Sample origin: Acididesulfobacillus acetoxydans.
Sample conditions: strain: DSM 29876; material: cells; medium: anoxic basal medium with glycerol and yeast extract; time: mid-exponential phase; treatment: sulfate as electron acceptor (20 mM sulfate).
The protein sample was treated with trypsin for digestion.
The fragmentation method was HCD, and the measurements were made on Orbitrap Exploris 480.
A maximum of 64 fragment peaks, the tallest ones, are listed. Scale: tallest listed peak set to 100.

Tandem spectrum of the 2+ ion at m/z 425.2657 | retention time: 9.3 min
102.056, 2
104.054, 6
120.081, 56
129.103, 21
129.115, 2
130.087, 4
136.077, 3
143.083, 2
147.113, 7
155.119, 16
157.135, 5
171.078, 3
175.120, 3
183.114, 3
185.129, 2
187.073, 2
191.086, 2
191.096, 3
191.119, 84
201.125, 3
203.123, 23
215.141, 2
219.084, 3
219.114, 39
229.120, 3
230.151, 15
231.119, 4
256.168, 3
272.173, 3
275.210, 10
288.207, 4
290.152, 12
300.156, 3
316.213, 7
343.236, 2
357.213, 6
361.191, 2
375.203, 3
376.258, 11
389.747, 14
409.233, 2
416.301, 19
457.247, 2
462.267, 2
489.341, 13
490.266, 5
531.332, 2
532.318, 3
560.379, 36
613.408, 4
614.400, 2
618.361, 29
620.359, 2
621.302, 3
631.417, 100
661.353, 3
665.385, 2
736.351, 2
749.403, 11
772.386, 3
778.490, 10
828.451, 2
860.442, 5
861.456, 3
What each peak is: y6 631.42, a2 191.12, Imm-F 120.08, b2 219.11, y5 560.38, y1-H2O 129.10, int TK 230.15, y7(2+) 389.75, y4 489.34, b3 290.15, y3 376.26, y2 275.21, y7 778.49, y1 147.11, y6(2+) 316.21, int AALT 357.21, int AL-CO 157.14, y6-H2O 613.41, y1-NH3 130.09, int AAL 256.17, b4 361.19, int AL 185.13, int LT 215.14, int AA 143.08, int LTK 343.24
Likeliest peptide: AFAALTKK (prob. 0.99)
Mods: none
Formula: C40H68N10O10
Theoretical neutral mass: 848.5120 Da
Precursor mass error: +5.7 ppm
Matched intensity: 71%
Observed mass: 848.517 Da
Residues the ladder does not order: none